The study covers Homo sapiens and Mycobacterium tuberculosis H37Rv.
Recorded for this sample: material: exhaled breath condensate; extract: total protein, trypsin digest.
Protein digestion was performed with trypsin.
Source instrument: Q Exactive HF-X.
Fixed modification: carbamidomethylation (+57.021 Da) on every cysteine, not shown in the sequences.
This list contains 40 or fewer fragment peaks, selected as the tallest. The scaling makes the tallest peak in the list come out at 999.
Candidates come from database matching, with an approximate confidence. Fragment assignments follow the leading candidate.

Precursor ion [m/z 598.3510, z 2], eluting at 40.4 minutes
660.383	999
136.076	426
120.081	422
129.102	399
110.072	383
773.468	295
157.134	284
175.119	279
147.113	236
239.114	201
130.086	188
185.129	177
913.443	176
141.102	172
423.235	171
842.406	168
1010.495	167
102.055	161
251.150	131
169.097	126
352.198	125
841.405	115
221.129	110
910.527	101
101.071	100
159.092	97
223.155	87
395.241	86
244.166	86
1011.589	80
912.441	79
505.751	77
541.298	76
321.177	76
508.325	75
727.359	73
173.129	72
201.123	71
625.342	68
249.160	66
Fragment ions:
m/z 110.072: immonium H
m/z 120.081: immonium F
m/z 141.102: int PA-28
m/z 157.134: a2
m/z 169.097: int PA
m/z 175.119: y1
m/z 185.129: b2
m/z 223.155: int HL-28
m/z 239.114: int TH
m/z 251.150: int HL
m/z 352.198: int ITH
m/z 395.241: a4
m/z 423.235: b4
m/z 660.383: y6
m/z 773.468: y7
m/z 910.527: y8
Ranking:
1. AITHLPAGIFR (99%)
Precursor error: +0.1 ppm | Bonds covered: 5 of 10 | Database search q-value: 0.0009 | Order taken from the database: A1-I2, P6-F10